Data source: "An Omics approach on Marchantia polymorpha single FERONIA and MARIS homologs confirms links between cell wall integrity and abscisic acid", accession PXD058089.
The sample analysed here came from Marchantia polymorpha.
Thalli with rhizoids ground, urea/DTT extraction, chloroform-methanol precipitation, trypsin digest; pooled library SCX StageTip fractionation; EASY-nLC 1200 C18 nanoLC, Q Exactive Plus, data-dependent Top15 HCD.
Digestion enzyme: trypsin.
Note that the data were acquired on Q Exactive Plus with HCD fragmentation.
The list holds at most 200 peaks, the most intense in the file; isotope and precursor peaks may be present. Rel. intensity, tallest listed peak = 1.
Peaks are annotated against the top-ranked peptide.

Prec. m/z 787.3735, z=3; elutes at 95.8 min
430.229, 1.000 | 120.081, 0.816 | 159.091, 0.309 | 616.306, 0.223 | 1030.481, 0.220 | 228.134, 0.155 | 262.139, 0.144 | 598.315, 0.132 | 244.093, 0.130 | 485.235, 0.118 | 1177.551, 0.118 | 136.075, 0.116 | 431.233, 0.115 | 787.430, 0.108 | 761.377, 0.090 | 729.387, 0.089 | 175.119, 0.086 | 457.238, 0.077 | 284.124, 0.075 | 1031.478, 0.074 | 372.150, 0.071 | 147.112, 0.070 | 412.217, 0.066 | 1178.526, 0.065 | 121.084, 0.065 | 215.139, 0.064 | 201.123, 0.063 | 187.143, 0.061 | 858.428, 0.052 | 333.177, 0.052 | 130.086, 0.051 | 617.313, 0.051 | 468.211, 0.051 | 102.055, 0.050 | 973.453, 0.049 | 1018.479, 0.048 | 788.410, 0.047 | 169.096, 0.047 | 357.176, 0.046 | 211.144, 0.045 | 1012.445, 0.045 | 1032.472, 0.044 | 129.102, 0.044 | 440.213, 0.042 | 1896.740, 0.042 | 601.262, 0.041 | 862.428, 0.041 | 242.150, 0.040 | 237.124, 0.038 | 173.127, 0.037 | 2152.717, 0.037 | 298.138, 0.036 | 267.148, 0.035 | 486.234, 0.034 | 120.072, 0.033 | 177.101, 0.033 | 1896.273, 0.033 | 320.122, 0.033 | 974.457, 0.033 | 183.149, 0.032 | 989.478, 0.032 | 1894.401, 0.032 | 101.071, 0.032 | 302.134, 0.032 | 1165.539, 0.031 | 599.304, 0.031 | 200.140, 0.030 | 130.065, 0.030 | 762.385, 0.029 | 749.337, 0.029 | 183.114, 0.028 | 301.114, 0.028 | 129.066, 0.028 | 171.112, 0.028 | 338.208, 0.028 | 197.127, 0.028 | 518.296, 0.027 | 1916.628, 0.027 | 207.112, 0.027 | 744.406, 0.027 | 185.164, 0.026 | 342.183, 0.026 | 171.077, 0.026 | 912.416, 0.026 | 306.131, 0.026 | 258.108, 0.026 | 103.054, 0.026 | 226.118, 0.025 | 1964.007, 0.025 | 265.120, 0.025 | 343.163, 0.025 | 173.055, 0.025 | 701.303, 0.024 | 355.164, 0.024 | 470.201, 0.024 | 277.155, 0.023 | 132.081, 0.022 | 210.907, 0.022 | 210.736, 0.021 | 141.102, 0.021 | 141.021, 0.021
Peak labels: 147.112: y1 +K; 262.139: y2 +D; 333.177: y3 +A; 430.229: y4 +P; 616.306: y5 +W; 729.387: y6 +L; 858.428: y7 +E; 973.453: y8 +D; 1030.481: y9 +G; 1177.551: y10 +F; 129.066: b2 +AG; 244.093: b3 +D; 372.150: b4 +Q; 485.235: b5 +I; 598.315: b6 +L; 761.377: b7 +Y; 862.428: b8 +T; 129.102: y1-H2O; 130.086: y1-NH3; 412.217: y4-H2O; 468.211: b5-NH3; 1018.479: b10-H2O; 1165.539: b11-H2O; 101.071: a2; 457.238: a5; 141.102: internal PA-CO; 169.096: internal PA; 173.055: internal GD; 237.124: internal YT-CO; 242.150: internal QI; 265.120: internal YT; 277.155: internal LY; 284.124: internal PAD; 301.114: internal GDQ; 320.122: internal FGD; 357.176: internal DQI; 470.201: internal WPAD; 518.296: internal QILY; 102.055: immonium E; 120.081: immonium F; 136.075: immonium Y; 159.091: immonium W; 121.084: immonium F 13C; 431.233: y4 13C; 486.234: b5 13C; 617.313: y5 13C; 762.385: b7 13C; 974.457: y8 13C; 1031.478: y9 13C; 1032.472: y9 13C2
Candidates:
  AGDQILYTSSFFGDELWPADK [99%]
Mods: none
Theoretical neutral mass: 2359.1008 Da
Intensity explained: 73%
Bonds covered: 17 of 20
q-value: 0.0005
Protein's organism: Marchantia polymorpha
Observed mass: 2359.099 Da